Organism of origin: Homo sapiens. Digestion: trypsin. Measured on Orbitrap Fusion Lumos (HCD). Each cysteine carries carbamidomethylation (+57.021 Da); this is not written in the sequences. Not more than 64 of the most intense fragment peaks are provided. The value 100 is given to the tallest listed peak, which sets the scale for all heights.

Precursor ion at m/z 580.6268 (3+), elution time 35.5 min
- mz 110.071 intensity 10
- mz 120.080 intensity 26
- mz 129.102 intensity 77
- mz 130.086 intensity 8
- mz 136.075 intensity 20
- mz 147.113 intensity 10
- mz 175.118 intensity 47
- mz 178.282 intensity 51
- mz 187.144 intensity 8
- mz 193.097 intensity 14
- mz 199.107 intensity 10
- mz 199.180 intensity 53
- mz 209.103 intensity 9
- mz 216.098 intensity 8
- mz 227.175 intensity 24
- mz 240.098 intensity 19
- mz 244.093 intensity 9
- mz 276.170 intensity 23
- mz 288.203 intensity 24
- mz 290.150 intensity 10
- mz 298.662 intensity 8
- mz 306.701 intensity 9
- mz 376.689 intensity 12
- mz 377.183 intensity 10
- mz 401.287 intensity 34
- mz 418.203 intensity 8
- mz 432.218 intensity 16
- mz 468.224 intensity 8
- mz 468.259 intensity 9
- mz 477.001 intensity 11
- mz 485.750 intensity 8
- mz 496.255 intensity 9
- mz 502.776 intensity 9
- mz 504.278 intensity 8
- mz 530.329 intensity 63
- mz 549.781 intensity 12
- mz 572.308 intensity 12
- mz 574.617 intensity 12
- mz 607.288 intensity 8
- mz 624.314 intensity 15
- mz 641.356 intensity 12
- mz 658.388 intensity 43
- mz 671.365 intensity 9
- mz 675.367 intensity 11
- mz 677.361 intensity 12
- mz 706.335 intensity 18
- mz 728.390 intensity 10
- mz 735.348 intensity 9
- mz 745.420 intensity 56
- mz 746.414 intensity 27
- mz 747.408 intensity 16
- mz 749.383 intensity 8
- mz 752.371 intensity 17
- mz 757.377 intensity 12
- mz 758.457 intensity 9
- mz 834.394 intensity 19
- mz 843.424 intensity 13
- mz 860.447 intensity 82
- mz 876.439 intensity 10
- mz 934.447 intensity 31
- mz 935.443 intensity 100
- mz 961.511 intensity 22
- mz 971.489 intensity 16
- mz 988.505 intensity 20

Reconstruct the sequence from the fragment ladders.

The precursor sits at m/z 580.6268 with charge 3+, so the neutral mass is 1738.859 Da.

Reading from the C-terminal end, the y series starts at water plus a proton (19.018):
y1 175.118: +156.100 = R
y2 288.203: +113.085 = L/I
y3 401.287: +113.084 = L/I
y4 530.329: +129.042 = E
y5 658.388: +128.059 = Q
y6 745.420: +87.032 = S
y7 860.447: +115.027 = D
y8 988.505: +128.058 = Q
How far from the last y ion to MH+? 751.36 = a stretch of undetermined residues

b series | from N-terminus | start H+ (1.007):
b2 276.170: +275.163 = a gap (could be F + K, in either order)
b4 496.255: +220.085 = a gap (could be G + Y, in either order)
b5 624.314: +128.059 = Q
b6 752.371: +128.057 = Q

That gives {275.163}{220.085}QQQDSQELLR; these steps do not settle the rest. L stands for leucine or isoleucine, which have the same mass.

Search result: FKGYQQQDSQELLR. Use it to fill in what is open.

275.163: FK, 275.163 by calculation
220.085: GY, 220.085 by calculation
The whole peptide comes to 1738.864 Da, against 1738.859 measured.

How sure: 98%
Fragment annotation: 175.118 [y1], 288.203 [y2], 401.287 [y3], 530.329 [y4], 658.388 [y5], 745.420 [y6], 860.447 [y7], 988.505 [y8], 276.170 [b2], 496.255 [b4], 624.314 [b5], 752.371 [b6], 376.689 [b6^2], 641.356 [y5-NH3], 728.390 [y6-NH3], 843.424 [y7-NH3], 485.750 [y8-H2O^2], 549.781 [y9-H2O^2], 607.288 [b5-NH3], 735.348 [b6-NH3], 468.259 [a4], 199.180 [internal-LL-CO], 216.098 [internal-SQ], 227.175 [internal-LL], 244.093 [internal-QD], 120.080 [F immonium], 136.075 [Y immonium]